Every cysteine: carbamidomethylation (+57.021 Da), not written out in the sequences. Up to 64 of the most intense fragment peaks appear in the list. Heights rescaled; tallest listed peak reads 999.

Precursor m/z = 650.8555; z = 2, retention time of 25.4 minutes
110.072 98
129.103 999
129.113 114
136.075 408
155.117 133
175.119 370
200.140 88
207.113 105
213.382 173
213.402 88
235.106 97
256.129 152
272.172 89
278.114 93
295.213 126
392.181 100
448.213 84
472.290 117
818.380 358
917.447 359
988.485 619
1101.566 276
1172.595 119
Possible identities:
* KAIAVACDVTPR (weak, 50%)
* KALAVACDVTPR (weak, 50%)
These differ only by I and L, which have the same mass.
Peak assignments under the best match: [(988.485, "y9"), (175.119, "y1"), (917.447, "y8"), (818.380, "y7"), (1101.566, "y10"), (295.213, "b3-H2O"), (1172.595, "y11"), (472.290, "y4"), (129.113, "Imm-R"), (272.172, "y2"), (200.140, "b2")]

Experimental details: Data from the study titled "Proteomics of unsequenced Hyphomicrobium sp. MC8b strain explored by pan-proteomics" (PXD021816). The origin of the sample is Hyphomicrobium sp. MC8b. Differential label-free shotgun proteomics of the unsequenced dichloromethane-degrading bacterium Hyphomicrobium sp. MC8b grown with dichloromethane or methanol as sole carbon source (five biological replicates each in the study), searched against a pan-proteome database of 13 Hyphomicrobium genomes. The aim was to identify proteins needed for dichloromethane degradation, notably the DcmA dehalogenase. Sample details: strain: MC8b; material: cells; medium: mineral minimal medium; time: exponential phase; genome: PRJEB40967. Proteins were cut into peptides with trypsin. Mass spectrometer: Q Exactive HF.